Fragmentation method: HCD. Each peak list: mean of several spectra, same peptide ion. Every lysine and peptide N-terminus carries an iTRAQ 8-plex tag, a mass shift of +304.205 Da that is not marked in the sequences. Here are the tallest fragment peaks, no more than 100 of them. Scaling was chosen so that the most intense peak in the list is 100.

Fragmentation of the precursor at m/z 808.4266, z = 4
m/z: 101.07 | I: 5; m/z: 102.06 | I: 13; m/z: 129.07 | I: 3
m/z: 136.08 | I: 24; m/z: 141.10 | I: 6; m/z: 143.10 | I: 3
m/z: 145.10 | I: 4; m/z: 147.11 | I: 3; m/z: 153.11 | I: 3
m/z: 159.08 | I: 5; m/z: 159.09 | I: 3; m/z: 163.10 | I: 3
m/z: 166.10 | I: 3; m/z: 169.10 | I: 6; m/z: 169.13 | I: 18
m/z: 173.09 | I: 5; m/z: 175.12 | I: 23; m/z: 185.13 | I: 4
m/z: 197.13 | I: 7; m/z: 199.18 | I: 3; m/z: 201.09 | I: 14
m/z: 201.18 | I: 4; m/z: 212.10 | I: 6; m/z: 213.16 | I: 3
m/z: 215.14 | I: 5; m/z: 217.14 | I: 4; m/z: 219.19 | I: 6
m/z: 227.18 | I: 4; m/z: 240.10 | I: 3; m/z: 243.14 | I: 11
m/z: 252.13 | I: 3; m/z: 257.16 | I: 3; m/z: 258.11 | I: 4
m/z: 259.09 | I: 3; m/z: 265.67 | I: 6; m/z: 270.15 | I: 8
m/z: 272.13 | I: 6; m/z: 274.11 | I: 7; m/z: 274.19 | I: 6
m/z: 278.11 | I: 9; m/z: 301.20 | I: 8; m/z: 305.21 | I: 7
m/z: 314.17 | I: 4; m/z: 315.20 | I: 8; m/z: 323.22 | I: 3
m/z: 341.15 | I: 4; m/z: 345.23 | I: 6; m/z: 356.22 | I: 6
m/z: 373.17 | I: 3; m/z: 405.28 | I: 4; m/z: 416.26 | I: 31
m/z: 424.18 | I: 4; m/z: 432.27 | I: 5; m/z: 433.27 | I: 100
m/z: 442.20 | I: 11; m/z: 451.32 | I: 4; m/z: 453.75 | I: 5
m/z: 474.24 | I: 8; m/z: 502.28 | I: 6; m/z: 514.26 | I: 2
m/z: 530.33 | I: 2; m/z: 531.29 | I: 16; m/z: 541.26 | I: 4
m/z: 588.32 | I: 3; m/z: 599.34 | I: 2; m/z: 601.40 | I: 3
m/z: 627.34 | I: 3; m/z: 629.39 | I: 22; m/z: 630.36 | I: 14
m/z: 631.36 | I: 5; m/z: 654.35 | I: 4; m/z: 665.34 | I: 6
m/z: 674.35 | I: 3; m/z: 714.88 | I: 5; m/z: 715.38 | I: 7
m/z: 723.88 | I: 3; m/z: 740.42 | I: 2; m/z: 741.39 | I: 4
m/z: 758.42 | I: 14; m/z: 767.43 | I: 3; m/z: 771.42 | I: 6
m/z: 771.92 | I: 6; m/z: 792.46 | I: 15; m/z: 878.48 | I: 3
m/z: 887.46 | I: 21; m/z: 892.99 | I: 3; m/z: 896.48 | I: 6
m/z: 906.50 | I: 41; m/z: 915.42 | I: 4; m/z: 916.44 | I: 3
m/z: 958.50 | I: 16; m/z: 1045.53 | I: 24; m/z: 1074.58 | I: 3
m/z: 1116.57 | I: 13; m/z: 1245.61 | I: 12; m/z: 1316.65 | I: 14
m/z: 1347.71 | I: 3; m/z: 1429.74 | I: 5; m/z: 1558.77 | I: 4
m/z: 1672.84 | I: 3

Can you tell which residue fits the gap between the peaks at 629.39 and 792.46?
For a gap of 163.07, the match is tyrosine (Y), with residue mass 163.06.

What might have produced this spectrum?
* QPVYNPATGDVLLEIAEASAEQVDAAVR - near certain, 99%

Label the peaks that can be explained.
433.27 b1
906.50 b5
416.26 y4
136.08 imm. Y
1045.53 y10
175.12 y1
629.39 b3
887.46 y8
169.13 int. PV-CO
531.29 y5
958.50 y9
792.46 b4
1316.65 y13
758.42 y7
201.09 int. AE
630.36 y6
1116.57 y11
102.06 imm. E
1245.61 y12
442.20 int. PATGD
243.14 int. LE
278.11 int. YN
270.15 int. PAT
474.24 int. PVYN
715.38 y14++
274.11 int. TGD
305.21 cleaved tag
197.13 int. PV
272.13 int. GDV
141.10 int. PA-CO
169.10 int. PA
345.23 y3
212.10 int. NP
274.19 y2
356.22 int. LLE
173.09 int. AT
215.14 int. LE-CO
1429.74 y14
631.36 y6 iso1
159.08 int. TG
101.07 imm. Q
227.18 int. LL
314.17 int. EIA
405.28 a1
145.10 int. AT-CO
741.39 y7-NH3
185.13 int. IA
258.11 int. EQ
1558.77 y15
541.26 int. PATGDV
199.18 int. LL-CO
601.40 a3
252.13 int. PAT-H2O
240.10 int. EQ-H2O
892.99 y17++
373.17 int. TGDV
213.16 int. VL
257.16 y2-NH3
530.33 b2
514.26 y5-NH3
740.42 y7-H2O

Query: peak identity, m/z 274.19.
What appears at m/z 274.19 is y2, namely the last 2 residues (VR), charge 1+.

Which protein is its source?
Gamma-aminobutyraldehyde dehydrogenase (patD, P77674), residues 19 to 46.

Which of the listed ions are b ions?
b1, b2, b3, b4 and b5.

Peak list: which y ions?
y1, y2, y3, y4, y5, y6, y7, y8, y9, y10, y11, y12, y13, y14, y15 and y17.